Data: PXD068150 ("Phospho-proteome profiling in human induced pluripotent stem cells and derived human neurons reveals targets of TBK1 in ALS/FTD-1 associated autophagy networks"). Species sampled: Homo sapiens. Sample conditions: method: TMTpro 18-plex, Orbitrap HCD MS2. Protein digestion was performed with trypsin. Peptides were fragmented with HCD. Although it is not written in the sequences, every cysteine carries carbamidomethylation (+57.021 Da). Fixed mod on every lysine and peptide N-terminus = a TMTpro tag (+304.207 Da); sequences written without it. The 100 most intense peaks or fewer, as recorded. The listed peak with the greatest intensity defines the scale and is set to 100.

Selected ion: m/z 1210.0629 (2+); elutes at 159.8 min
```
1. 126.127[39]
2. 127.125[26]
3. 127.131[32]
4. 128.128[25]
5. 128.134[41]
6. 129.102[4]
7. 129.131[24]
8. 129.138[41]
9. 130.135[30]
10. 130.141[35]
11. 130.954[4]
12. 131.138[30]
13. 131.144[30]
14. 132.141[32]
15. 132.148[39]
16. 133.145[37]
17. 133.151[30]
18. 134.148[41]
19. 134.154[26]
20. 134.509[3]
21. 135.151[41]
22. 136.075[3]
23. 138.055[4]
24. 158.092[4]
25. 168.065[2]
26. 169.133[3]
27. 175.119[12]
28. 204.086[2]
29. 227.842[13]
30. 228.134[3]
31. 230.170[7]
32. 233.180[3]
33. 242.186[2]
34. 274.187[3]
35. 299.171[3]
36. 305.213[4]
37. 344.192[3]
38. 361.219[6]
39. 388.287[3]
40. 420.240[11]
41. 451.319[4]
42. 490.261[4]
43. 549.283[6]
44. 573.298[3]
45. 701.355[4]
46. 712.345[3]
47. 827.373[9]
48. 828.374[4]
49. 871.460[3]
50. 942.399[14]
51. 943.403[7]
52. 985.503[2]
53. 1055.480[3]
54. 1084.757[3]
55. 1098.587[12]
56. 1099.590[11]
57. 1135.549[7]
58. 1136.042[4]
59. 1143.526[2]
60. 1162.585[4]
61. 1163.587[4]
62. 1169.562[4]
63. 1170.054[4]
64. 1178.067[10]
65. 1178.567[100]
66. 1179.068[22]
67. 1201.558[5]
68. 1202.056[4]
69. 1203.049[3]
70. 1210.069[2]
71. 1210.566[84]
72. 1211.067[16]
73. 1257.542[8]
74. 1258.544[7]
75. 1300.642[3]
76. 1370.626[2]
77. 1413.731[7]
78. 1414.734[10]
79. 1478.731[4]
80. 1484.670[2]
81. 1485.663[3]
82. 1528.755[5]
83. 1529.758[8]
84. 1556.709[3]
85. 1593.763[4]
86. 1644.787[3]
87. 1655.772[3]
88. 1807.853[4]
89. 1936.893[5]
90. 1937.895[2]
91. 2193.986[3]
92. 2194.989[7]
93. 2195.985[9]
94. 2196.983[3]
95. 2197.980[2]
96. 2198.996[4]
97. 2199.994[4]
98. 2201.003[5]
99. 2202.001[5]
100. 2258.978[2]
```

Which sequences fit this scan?
DEYDDLSDLNAVQM[+15.9949]ESVR (0.99)

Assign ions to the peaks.
| m/z | ion |
|---|---|
| 134.15 | tag reporter |
| 128.13 | tag reporter |
| 129.14 | tag reporter |
| 135.15 | tag reporter |
| 132.15 | tag reporter |
| 126.13 | tag reporter |
| 133.15 | tag reporter |
| 130.14 | tag reporter |
| 132.14 | tag reporter |
| 127.13 | tag reporter |
| 130.14 | tag reporter |
| 131.14 | tag reporter |
| 131.14 | tag reporter |
| 133.15 | tag reporter |
| 127.13 | tag reporter |
| 134.15 | tag reporter |
| 128.13 | tag reporter |
| 129.13 | tag reporter |
| 942.40 | b_5 |
| 175.12 | y_1 |
| 1098.59 | y_10-CH4SO |
| 1099.59 | y_10-CH4SO M+1 |
| 420.24 | b_1 |
| 1178.07 | parent-CH4SO^2+ |
| 1414.73 | y_13-CH4SO M+1 |
| 827.37 | b_4 |
| 1257.54 | b_8 |
| 1529.76 | y_14-CH4SO M+1 |
| 1258.54 | b_8 M+1 |
| 943.40 | b_5 M+1 |
| 1413.73 | y_13-CH4SO |
| 361.22 | y_3 |
| 549.28 | b_2 |
| 1201.56 | parent-NH3^2+ |
| 1528.76 | y_14-CH4SO |
| 828.37 | b_4 M+1 |
| 1202.06 | parent-NH3^2+ M+1 |
| 158.09 | y_1-NH3 |
| 1162.59 | y_10 |
| 701.36 | y_6-CH4SO |
| 1163.59 | y_10 M+1 |
| 305.21 | whole tag |
| 490.26 | y_4 |
| 1055.48 | b_6 |
| 299.17 | LNA internal |
| 712.35 | b_3 |
| 136.08 | imm(Y) |
| 1300.64 | y_12-CH4SO |
| 573.30 | y_5-CH4SO |
| 871.46 | y_8-CH4SO |
| 1485.66 | b_10 M+1 |
| 274.19 | y_2 |
| 344.19 | y_3-NH3 |
| 1210.07 | parent^2+ |
| 1370.63 | b_9 |
| 1484.67 | b_10 |
| 985.50 | y_9-CH4SO |